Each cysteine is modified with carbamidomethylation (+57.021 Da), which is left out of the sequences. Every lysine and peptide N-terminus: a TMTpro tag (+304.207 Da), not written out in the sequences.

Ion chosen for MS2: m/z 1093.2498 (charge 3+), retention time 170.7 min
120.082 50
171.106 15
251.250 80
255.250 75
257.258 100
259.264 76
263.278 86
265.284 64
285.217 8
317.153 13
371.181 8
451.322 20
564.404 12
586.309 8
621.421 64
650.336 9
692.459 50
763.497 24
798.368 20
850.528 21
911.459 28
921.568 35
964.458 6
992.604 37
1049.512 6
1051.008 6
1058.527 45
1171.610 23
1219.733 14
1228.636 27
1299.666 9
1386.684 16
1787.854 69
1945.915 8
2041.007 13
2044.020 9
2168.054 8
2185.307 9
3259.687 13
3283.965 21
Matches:
  CDFALFLGASSENAGTLGAVAASAAGLK | 99%
PTMs: only the fixed ones | Chemical formula: C132[13C]14H235N33[15N]4O45S | Monoisotopic mass: 3276.7310 Da | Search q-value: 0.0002 | Precursor neutral mass: 3276.728 Da | Residues whose order the peaks leave open: C1-A4, S11-A14, G15-T16, G18-V20
Peak assignments: 451.322 y1+ +K | 564.404 y2+ +L | 621.421 y3+ +G | 692.459 y4+ +A | 763.497 y5+ +A | 850.528 y6+ +S | 921.568 y7+ +A | 992.604 y8+ +A | 1219.733 y11+ +GAV | 798.368 b4+ | 911.459 b5+ +L | 1058.527 b6+ +F | 1171.610 b7+ +L | 1228.636 b8+ +G | 1299.666 b9+ +A | 1386.684 b10+ +S | 1787.854 b14+ | 1945.915 b16+ +GT | 2041.007 b17-H2O+ | 120.082 imm. F

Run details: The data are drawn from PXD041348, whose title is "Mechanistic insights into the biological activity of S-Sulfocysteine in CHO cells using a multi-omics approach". Sample source (organism): Cricetulus griseus. The sample: run type: fraction series; strain: CHO-K1 GS; material: cells; extract: tryptic peptides, high pH reversed-phase fraction; fraction: fraction 4. The proteins underwent trypsin digestion. Recorded on timsTOF Pro.